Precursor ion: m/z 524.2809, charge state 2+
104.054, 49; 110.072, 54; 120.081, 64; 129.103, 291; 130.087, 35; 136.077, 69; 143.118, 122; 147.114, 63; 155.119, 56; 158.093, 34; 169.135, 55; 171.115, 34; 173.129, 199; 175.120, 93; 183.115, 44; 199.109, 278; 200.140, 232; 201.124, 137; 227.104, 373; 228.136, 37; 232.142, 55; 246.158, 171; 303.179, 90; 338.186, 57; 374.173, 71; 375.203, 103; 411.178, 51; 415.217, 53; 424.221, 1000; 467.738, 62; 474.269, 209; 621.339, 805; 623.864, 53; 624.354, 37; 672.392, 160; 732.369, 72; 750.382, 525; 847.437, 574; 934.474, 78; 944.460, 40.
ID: LSPEFVEAR, 99%
Bonds covered: 8 of 8
Protein match: Uncharacterized protein (C3Y92_09710, A0A4P6HLL8)
Location: 247-255
Residues the ladder does not order: none
Fragment matches: 175.120 [y1], 246.158 [y2], 375.203 [y3], 474.269 [y4], 621.339 [y5], 750.382 [y6], 847.437 [y7], 424.221 [y7(2+)], 934.474 [y8], 467.738 [y8(2+)], 201.124 [b2], 158.093 [y1-NH3], 732.369 [y6-H2O], 415.217 [y7-H2O(2+)], 183.115 [b2-H2O], 173.129 [a2], 199.109 [internal-PE-CO], 227.104 [internal-PE], 374.173 [internal-PEF], 120.081 [immonium F]

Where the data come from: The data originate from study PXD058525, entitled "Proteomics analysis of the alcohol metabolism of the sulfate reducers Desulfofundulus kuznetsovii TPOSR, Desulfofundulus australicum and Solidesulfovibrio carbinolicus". Conditions of this sample: material: cells; genotype: wild type; treatment: electron donor: methanol; dose: 20 mM; medium: sulfate basal medium with cobalt and vitamin B12; time: mid-exponential phase. Proteins were digested with trypsin. Setup: Orbitrap Exploris 480, HCD.